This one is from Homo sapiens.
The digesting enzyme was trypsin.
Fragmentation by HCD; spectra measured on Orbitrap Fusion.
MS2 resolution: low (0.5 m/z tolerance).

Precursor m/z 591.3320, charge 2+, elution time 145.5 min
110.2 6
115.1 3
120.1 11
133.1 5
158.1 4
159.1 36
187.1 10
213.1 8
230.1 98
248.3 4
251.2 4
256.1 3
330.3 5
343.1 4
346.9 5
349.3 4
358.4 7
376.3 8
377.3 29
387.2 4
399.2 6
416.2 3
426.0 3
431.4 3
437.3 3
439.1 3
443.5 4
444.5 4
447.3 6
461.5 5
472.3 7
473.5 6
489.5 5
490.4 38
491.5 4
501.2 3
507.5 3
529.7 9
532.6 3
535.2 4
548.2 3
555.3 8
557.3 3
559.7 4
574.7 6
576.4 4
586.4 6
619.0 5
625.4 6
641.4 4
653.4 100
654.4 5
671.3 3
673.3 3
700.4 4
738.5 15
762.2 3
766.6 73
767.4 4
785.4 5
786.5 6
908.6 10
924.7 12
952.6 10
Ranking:
* [TMT6plex]-FLYIWPN	99%
Elemental formula: C58[13C]4H85N10[15N]O12 | Mass error: +0.9 ppm | Backbone bonds with an ion: 6 of 6 | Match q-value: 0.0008
Fragment assignments:
mz,ion
115.1,y(1)-H2O
120.1,F immonium
133.1,y(1)
159.1,W immonium
213.1,y(2)-NH3
230.1,y(2)
349.3,a(1)
377.3,b(1)
399.2,y(3)-NH3
416.2,y(3)
472.3,b(2)-H2O
490.4,b(2)
491.5,b(2) isotope
625.4,a(3)
653.4,b(3)
654.4,b(3) isotope
738.5,a(4)
766.6,b(4)
952.6,b(5)